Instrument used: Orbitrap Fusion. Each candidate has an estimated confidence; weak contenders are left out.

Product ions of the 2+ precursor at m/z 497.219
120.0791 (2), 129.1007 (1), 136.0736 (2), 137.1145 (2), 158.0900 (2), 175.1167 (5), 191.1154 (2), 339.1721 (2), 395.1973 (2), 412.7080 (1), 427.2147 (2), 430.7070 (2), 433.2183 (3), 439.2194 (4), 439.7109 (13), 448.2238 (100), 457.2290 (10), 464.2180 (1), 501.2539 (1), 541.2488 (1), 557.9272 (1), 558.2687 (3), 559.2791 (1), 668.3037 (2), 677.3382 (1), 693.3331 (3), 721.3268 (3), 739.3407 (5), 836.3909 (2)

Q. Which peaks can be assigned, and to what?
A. 175.12 = y(1) +R; 395.20 = y(3) +GY; 158.09 = y(1)-NH3; 464.22 = y(4)-H3PO4; 668.30 = y(6)-H3PO4; 739.34 = y(7)-H3PO4; 501.25 = b(5)-H3PO4; 558.27 = b(6)-H3PO4; 721.33 = b(7)-H3PO4; 448.22 = p-H3PO4++; 120.08 = immonium F; 136.07 = immonium Y; 559.28 = b(6)-H3PO4 isotope

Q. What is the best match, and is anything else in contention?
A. RAFGS(ph)GYR (confident)

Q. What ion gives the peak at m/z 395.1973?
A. The peak at m/z 395.1973 belongs to y(3), i.e. the last 3 residues (GYR), charge 1+.